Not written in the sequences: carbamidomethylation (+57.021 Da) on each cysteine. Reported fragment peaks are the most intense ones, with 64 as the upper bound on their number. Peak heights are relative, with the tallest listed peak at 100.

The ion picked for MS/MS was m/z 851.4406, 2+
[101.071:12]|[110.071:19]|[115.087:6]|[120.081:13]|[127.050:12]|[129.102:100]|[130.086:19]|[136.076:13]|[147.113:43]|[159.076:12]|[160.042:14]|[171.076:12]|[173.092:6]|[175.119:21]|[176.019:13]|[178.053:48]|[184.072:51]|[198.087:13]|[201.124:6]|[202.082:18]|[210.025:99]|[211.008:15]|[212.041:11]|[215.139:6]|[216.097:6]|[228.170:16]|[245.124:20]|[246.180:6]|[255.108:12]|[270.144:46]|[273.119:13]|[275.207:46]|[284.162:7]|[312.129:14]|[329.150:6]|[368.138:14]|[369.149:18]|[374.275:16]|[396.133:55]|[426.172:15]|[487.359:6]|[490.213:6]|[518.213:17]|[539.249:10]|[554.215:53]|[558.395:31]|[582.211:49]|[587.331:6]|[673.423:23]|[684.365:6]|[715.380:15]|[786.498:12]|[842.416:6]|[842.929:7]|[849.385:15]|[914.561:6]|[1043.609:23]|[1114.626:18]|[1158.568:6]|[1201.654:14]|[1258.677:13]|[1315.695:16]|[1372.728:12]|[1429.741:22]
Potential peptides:
  GSGAGGGGSAEQLDALVKK (prob. 0.99)
Modifications: none; Formula: C70H120N22O27; Theoretical neutral mass: 1700.8693 Da; Mass error: -1.6 ppm; Backbone bonds with an ion: 14 of 18; From protein: Glutaredoxin-related protein 5, mitochondrial (GLRX5, Q86SX6); Position in protein: 33-51; Neutral mass: 1700.867 Da
Explained peaks: 147.113 y1, 275.207 y2, 374.275 y3, 487.359 y4, 558.395 y5, 673.423 y6, 786.498 y7, 914.561 y8, 1043.609 y9, 1114.626 y10, 1258.677 y12, 1372.728 y14, 1429.741 y15, 715.380 y15²⁺, 202.082 b3, 273.119 b4, 129.102 y1-H2O, 130.086 y1-NH3, 127.050 b2-H2O, 184.072 b3-H2O, 255.108 b4-H2O, 312.129 b5-H2O, 369.149 b6-H2O, 426.172 b7-H2O, 245.124 a4, 842.929 p-NH3²⁺, 198.087 internal SGA-H2O, 216.097 internal SGA, 101.071 Imm-Q

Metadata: This sample is of Homo sapiens origin. Sample details: run type: fraction series; material: post-mortem brain tissue; clinical group: dementia; fraction: ERLIC fraction 06. Fragmentation used: HCD.